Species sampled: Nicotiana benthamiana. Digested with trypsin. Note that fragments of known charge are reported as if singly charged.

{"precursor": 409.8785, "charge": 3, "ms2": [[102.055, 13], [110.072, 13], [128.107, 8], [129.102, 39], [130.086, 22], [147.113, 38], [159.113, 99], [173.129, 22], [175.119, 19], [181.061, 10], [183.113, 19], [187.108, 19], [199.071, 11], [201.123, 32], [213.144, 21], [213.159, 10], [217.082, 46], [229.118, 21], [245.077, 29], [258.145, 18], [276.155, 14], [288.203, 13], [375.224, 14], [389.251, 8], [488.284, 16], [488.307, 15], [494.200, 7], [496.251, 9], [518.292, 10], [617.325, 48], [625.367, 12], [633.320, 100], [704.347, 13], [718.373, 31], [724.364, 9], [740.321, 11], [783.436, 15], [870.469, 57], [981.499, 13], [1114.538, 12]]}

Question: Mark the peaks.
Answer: imm(E) 102.055, imm(H) 110.072, y1-H2O 129.102, y1-NH3 130.086, y1 147.113, a2 201.123, b2 229.118, y2-H2O 258.145, y2 276.155, y3 375.224, y4 488.307, y5 625.367, b7 740.321, y7 783.436, y8 870.469, y9-H2O 981.499, y10 1114.538

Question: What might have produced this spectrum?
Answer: IDESGTHIVEK
ID confidence: 99%

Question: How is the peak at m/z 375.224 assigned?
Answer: For m/z 375.224, the assignment is y3: the last 3 residues (VEK), charge 1+.

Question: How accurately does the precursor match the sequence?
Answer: Compared with the calculated m/z (409.8787), the error amounts to -0.5 ppm.

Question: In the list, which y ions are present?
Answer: y1, y2, y3, y4, y5, y7, y8 and y10.